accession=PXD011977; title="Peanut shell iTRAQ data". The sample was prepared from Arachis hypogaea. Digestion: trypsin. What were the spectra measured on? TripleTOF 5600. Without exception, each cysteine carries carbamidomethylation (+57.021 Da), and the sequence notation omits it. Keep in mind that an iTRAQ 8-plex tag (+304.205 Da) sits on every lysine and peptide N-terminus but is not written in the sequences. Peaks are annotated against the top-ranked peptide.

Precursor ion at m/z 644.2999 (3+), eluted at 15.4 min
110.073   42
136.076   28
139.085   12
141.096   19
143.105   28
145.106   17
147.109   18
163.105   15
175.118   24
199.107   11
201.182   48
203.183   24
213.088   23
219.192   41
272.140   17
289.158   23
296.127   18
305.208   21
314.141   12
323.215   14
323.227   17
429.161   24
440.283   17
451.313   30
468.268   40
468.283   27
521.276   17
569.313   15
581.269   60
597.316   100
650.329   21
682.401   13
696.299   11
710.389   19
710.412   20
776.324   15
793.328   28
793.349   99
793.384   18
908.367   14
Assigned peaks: 175.118 -> y1 +R, 289.158 -> y2 +N, 581.269 -> y4 +YE, 696.299 -> y5 +D, 793.349 -> y6 +P, 908.367 -> y7 +D, 468.283 -> b1 +Y, 597.316 -> b2 +E, 710.412 -> b3 +L, 272.140 -> y2-NH3, 776.324 -> y6-NH3, 440.283 -> a1, 569.313 -> a2, 682.401 -> a3, 199.107 -> internal PT, 213.088 -> internal DP, 429.161 -> internal PTDD, 136.076 -> imm. Y
Best candidate: YELPTDDPDYENR, probability 0.99
Formula: C77[13C]7H123N20[15N]O31; Theoretical neutral mass: 1929.8899 Da; Explained intensity: 51%; Cleavages seen: 9 of 12; Precursor neutral mass: 1929.878 Da